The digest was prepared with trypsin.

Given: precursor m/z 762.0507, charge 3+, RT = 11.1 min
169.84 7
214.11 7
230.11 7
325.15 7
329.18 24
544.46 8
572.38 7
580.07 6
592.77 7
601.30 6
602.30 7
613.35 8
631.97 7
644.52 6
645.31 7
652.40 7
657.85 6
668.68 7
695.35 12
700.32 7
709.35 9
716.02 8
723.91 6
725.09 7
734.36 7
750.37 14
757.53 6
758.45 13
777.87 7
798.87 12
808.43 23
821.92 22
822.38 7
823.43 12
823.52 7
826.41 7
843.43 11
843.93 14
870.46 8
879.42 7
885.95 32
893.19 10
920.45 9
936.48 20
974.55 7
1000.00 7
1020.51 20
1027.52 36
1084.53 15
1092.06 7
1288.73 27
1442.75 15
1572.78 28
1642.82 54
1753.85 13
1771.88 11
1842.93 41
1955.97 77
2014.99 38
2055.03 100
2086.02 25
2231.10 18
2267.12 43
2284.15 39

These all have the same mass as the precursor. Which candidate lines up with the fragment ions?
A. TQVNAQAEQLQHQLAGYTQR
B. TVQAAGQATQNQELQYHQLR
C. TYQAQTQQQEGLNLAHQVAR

Option A. b and y ions with a match: 14 for A, 3 for B and 1 for C.

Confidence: 0.99
What each peak is: b2 230.11, b3 329.18, y10^2 601.30, y11^2 657.85, y6 695.35, y7 808.43, y14^2 821.92, y15^2 885.95, y8 936.48, y19^2 1092.06, y12 1442.75, b14-17 1572.78, y14 1642.82, y15-17 1753.85, y17 1955.97, y18 2055.03, parent 2284.15